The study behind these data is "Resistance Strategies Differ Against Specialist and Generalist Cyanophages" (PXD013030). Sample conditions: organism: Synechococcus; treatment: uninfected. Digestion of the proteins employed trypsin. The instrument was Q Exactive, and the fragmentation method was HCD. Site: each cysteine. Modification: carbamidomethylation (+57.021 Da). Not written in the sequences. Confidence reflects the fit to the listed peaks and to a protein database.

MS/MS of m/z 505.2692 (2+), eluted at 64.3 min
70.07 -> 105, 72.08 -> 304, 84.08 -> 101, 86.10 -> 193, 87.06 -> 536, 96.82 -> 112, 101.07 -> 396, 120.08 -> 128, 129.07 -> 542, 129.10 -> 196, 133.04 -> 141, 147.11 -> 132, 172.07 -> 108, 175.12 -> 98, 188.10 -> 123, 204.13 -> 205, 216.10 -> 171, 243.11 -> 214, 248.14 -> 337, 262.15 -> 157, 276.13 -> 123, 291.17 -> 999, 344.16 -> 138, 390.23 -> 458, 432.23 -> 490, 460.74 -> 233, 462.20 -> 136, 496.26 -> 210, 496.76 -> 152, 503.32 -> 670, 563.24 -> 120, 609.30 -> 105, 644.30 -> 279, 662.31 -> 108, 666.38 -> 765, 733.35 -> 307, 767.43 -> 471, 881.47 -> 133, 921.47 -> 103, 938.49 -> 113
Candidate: AGNTYLVSGK
P(correct): 99%
Also possible: -
Precursor error: -0.2 ppm
Explained intensity: 78%
Cleavages seen: 9 of 9
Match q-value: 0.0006
Observed mass: 1008.524 Da
Identified fragments:
70.07 -> 105 = unknown, 72.08 -> 304 = imm V, 84.08 -> 101 = imm K-NH3, 86.10 -> 193 = imm L/I, 87.06 -> 536 = imm N, 96.82 -> 112 = unknown, 101.07 -> 396 = a2, 120.08 -> 128 = unknown, 129.07 -> 542 = b2, 129.10 -> 196 = y1-H2O, 133.04 -> 141 = unknown, 147.11 -> 132 = y1, 172.07 -> 108 = int GN, 175.12 -> 98 = unknown, 188.10 -> 123 = int NT-CO, 204.13 -> 205 = y2, 216.10 -> 171 = int NT, 243.11 -> 214 = b3, 248.14 -> 337 = unknown, 262.15 -> 157 = unknown, 276.13 -> 123 = unknown, 291.17 -> 999 = y3, 344.16 -> 138 = b4, 390.23 -> 458 = y4, 432.23 -> 490 = y8-H2O(2+), 460.74 -> 233 = y9-H2O(2+), 462.20 -> 136 = unknown, 496.26 -> 210 = prec-H2O(2+), 496.76 -> 152 = prec-NH3(2+), 503.32 -> 670 = y5, 563.24 -> 120 = unknown, 609.30 -> 105 = unknown, 644.30 -> 279 = unknown, 662.31 -> 108 = unknown, 666.38 -> 765 = y6, 733.35 -> 307 = unknown, 767.43 -> 471 = y7, 881.47 -> 133 = y8, 921.47 -> 103 = y9-NH3, 938.49 -> 113 = y9